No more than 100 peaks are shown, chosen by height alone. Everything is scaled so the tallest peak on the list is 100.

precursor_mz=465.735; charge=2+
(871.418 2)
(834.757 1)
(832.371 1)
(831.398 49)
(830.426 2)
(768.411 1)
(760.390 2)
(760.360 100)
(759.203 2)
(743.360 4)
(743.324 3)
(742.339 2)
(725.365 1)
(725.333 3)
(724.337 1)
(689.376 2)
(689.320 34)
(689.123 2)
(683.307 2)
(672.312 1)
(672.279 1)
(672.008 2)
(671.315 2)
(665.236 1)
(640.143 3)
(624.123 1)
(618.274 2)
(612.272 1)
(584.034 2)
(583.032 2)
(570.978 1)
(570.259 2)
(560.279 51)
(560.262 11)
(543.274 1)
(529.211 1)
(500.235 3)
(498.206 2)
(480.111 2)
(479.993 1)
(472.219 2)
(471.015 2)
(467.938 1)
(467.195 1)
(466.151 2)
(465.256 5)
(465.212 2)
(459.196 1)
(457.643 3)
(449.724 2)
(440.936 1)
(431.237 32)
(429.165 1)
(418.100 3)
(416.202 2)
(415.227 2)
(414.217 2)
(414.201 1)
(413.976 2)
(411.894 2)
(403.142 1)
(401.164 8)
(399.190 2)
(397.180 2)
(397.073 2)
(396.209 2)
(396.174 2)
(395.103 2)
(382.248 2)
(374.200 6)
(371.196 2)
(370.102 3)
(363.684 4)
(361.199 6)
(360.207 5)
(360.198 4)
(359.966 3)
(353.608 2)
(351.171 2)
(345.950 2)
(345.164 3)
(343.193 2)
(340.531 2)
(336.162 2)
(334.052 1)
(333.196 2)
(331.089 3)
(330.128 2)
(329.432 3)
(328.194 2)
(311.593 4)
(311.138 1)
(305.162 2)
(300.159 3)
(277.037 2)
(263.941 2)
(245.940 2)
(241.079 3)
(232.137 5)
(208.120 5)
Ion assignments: 232.14 -> y2 +GR; 360.20 -> y3 +Q; 431.24 -> y4 +A; 560.28 -> y5 +E; 689.32 -> y6 +E; 345.16 -> y6++; 760.36 -> y7 +A; 831.40 -> y8 +A; 416.20 -> y8++; 371.20 -> b4; 500.24 -> b5 +E; 671.32 -> y6-H2O; 336.16 -> y6-H2O++; 742.34 -> y7-H2O; 743.32 -> y7-NH3; 330.13 -> int. AEE; 401.16 -> int. AAEE; 672.31 -> y6-H2O iso1
Candidate peptides:
* VAAEEAQGR: 0.99
Modified residues: none
Chemical formula: C37H63N13O15
Calculated monoisotopic mass: 929.4567 Da
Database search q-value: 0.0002
From protein: Chromosome partition protein Smc (smc, B8GZ28)
Residues: 391-399
Taxon: Caulobacter vibrioides

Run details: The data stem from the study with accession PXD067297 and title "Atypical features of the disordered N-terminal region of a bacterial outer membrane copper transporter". The sample was taken from Caulobacter vibrioides NA1000. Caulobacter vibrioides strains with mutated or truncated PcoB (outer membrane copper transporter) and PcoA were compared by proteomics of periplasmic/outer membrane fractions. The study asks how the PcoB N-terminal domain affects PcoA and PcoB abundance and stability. Recorded for this sample: strain: NA1000; medium: PYE. Protease for the digest: trypsin. MS instrument: timsTOF Pro.